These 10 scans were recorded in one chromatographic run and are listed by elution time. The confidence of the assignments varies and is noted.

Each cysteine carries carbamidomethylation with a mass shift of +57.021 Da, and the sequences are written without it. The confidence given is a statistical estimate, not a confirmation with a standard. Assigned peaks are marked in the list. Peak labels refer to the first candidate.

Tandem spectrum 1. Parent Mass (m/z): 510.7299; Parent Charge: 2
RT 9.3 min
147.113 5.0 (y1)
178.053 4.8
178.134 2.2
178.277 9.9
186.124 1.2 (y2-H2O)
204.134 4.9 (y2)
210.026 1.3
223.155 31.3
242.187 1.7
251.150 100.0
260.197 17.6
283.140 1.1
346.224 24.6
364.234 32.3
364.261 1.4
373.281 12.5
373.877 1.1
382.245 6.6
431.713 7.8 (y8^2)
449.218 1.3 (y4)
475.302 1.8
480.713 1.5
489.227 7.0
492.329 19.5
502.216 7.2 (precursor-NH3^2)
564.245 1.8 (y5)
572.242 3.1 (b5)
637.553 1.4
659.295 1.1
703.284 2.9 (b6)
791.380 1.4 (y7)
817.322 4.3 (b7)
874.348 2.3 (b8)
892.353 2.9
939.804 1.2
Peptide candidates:
  (carb)-DAARDMNGK, low

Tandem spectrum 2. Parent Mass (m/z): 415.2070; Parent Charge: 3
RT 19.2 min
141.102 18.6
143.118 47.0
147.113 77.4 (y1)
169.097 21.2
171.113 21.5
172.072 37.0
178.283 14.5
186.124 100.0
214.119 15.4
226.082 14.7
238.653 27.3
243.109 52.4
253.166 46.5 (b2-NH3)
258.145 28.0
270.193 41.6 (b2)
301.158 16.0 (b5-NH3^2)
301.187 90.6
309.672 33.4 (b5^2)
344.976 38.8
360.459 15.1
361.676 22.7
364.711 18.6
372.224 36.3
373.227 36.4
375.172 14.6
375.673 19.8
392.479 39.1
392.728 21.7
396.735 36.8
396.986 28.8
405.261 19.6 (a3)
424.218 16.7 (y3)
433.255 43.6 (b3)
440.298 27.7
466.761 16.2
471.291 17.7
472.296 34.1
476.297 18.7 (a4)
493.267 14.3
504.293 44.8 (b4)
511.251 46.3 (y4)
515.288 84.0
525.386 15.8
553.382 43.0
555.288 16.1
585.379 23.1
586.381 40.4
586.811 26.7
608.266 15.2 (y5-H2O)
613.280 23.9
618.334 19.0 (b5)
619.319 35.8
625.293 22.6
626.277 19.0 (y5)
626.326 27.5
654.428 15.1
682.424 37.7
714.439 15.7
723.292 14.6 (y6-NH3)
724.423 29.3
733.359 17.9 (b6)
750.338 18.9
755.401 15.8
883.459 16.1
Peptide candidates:
  LRYANN(deam)SNYK, medium
  LRYAN(deam)NSNYK, very low
Positional isomers that this scan does not fully resolve.

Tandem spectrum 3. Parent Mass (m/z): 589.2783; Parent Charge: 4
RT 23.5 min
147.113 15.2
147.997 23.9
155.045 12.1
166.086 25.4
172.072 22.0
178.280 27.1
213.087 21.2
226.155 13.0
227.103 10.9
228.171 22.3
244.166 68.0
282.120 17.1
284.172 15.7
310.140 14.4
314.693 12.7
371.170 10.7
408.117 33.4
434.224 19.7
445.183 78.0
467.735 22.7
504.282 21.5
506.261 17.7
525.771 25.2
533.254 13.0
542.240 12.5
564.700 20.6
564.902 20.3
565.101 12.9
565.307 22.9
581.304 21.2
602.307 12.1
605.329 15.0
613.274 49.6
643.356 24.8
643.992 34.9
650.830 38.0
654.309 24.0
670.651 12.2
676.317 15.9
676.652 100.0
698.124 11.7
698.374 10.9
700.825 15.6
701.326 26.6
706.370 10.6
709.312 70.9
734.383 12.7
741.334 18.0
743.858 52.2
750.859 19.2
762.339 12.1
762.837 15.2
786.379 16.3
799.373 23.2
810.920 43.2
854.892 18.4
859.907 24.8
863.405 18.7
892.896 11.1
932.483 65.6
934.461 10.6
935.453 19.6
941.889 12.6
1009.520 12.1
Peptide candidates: no peptide assigned

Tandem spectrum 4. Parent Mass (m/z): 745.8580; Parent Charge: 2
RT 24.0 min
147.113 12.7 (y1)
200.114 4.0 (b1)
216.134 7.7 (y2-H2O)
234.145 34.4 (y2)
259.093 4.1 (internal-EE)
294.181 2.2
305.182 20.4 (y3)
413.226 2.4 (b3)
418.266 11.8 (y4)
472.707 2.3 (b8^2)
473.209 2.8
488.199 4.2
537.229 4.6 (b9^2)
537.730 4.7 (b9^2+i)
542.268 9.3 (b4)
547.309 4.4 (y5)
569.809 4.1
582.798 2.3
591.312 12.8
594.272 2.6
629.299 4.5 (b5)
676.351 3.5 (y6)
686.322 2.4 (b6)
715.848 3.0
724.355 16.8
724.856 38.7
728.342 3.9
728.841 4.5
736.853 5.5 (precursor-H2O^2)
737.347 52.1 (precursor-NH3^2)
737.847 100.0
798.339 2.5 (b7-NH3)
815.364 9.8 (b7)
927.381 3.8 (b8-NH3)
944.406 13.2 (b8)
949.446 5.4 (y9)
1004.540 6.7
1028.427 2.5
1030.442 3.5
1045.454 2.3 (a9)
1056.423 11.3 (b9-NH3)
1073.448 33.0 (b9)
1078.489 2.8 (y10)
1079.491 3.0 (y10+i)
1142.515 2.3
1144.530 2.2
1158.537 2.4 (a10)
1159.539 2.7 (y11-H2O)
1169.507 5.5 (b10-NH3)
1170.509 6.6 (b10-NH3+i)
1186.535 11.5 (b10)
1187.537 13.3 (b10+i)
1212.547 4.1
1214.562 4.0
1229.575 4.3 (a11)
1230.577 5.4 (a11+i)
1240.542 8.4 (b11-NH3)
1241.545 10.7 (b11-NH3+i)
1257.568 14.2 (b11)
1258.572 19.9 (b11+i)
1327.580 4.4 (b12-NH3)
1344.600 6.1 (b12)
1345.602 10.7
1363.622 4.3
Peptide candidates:
  (carb)-RNVESGEEELASK, medium

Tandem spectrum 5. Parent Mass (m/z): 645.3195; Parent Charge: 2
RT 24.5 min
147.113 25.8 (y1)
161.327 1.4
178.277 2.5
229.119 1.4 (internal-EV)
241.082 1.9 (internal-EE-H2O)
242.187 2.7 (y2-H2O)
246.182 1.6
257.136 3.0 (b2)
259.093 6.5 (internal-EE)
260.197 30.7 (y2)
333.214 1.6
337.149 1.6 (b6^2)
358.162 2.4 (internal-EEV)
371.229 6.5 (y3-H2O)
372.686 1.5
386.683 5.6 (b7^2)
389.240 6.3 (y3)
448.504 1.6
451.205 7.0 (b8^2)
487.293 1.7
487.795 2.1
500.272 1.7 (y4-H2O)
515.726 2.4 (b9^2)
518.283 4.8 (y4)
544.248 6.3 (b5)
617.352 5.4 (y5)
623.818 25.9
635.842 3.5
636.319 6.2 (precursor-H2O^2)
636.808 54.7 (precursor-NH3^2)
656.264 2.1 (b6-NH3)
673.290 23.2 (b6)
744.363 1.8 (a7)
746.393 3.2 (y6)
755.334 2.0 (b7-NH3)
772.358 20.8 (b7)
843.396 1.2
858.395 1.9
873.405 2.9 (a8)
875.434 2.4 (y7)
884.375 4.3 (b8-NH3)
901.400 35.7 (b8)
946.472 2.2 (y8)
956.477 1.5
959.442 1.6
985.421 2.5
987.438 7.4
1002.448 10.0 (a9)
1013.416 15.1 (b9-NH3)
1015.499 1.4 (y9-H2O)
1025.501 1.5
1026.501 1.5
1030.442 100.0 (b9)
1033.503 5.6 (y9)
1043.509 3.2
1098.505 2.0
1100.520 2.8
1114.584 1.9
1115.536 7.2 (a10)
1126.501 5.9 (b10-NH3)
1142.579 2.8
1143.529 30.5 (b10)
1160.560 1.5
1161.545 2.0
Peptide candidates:
  (carb)-GRSAEEVEEIK, fairly high
PTMs: carbamylation on the N-terminus | Backbone bonds with an ion: 9 of 10 | Residues the ladder does not order: G1-R2

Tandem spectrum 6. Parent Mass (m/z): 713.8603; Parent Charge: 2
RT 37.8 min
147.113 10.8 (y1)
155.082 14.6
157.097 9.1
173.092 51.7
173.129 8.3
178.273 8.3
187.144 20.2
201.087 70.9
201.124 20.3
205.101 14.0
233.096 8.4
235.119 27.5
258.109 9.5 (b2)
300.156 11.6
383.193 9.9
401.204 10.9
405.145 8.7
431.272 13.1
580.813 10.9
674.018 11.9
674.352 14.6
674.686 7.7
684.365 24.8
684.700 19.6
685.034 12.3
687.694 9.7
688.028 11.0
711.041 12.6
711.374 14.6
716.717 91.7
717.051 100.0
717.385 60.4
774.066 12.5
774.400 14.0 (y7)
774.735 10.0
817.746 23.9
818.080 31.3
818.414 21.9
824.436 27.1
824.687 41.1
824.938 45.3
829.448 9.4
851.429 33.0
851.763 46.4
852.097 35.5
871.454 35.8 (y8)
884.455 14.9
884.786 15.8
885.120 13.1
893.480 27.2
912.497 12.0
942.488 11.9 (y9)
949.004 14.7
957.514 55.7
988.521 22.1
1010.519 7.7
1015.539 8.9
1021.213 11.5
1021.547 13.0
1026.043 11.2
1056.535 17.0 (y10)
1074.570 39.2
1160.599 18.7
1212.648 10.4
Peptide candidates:
  (carb)-VDINAPDVEVQGK, very low

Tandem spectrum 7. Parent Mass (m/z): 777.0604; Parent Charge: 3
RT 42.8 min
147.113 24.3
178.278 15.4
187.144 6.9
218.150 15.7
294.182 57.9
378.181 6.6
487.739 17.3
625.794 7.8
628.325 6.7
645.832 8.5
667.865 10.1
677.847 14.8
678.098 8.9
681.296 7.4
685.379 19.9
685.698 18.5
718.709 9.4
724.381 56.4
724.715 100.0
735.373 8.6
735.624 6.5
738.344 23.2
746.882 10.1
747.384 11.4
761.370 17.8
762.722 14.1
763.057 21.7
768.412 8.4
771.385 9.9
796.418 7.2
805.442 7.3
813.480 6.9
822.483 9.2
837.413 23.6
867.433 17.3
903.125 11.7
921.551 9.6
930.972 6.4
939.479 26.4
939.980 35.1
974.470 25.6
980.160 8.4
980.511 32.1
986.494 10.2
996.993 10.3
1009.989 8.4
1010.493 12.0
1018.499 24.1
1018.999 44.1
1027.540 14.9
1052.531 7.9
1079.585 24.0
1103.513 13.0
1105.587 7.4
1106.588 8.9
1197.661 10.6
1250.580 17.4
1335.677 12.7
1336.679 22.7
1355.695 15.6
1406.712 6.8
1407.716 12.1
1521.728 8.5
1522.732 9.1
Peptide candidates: no reliable match

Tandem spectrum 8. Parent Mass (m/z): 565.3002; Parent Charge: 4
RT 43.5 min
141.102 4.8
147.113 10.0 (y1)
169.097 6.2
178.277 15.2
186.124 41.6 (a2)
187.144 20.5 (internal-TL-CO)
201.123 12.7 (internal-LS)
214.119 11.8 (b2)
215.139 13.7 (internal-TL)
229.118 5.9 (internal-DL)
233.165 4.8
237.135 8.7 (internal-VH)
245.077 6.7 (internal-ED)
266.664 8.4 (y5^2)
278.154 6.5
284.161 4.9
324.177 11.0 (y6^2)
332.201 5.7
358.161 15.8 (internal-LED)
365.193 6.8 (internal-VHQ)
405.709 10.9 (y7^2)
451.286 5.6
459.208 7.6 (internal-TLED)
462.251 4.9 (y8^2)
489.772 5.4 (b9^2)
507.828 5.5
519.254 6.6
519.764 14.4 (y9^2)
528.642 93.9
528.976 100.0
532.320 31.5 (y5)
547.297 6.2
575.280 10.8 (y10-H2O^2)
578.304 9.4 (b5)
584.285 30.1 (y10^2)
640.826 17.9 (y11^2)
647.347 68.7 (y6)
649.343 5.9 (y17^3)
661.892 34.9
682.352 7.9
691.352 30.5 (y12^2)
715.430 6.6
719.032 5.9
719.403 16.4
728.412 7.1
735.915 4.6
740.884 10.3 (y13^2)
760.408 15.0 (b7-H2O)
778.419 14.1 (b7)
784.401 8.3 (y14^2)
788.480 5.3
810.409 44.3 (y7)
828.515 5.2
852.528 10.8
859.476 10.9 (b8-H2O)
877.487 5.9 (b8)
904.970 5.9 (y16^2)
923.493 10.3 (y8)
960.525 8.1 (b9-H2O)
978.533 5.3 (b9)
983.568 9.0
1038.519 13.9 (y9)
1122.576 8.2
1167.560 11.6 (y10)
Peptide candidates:
  NVVHQLSVTLEDLYN(deam)GATRK, high
PTMs: deamidation on N15 | Backbone bonds with an ion: 15 of 19 | Residues the ladder does not order: N1-V2, G16-R19

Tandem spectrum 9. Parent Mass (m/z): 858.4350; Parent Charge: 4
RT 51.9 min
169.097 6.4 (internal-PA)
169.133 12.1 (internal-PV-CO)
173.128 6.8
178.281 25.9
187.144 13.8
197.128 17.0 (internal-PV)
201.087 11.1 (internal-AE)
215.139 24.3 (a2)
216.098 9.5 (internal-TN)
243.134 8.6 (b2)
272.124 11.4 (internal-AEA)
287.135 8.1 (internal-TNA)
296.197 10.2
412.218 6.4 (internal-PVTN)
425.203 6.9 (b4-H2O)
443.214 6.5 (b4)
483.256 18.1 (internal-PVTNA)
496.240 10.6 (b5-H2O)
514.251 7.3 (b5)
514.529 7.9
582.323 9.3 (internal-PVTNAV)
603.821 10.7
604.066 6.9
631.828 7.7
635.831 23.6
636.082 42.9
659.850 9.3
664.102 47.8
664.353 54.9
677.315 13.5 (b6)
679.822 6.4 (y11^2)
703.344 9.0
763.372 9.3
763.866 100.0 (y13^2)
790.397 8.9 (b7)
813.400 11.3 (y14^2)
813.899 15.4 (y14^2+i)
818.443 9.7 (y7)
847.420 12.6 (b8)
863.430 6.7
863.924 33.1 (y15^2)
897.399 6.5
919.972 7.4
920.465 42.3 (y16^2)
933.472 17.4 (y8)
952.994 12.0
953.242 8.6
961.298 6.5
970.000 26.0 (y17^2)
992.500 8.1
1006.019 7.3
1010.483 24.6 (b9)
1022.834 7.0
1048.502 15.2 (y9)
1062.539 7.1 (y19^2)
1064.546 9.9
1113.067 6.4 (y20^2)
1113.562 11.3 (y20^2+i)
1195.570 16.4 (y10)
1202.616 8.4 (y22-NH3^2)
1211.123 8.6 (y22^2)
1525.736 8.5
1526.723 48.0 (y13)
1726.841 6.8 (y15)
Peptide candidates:
  EIAEAYLGYPVTNAVITVPAYFN(deam)DSQRQATK, high
PTMs: deamidation on N23 | Backbone bonds with an ion: 19 of 30 | From protein: Heat shock 70 kDa protein 1A (HSPA1A, P0DMV8) | Residues the ladder does not order: E1-I2, A3-E4, P10-V11, N13-A14, P19-A20, S25-K31

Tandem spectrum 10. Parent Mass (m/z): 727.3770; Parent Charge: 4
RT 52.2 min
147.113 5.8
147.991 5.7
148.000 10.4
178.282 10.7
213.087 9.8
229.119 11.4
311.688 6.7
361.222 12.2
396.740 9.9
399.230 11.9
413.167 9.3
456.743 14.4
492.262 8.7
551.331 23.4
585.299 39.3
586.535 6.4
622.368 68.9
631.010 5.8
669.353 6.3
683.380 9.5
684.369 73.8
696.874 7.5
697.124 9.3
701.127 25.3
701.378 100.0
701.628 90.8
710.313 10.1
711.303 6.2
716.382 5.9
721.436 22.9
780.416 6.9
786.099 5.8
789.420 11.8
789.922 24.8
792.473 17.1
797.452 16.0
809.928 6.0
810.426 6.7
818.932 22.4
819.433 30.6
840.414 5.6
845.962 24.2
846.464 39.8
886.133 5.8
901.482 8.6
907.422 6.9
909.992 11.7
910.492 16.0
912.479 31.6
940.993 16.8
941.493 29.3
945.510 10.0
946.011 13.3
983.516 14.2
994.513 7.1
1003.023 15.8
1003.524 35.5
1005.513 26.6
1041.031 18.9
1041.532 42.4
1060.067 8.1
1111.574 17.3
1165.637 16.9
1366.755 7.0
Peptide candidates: unknown

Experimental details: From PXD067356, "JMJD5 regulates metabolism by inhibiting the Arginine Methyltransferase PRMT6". Species listed for the study: Homo sapiens and Mus musculus. The sample: genotype: JMJD5 catalytically dead mutant. Proteins were cut into peptides with trypsin. The mass spectrometer used was Orbitrap Fusion Lumos, with HCD as the fragmentation method.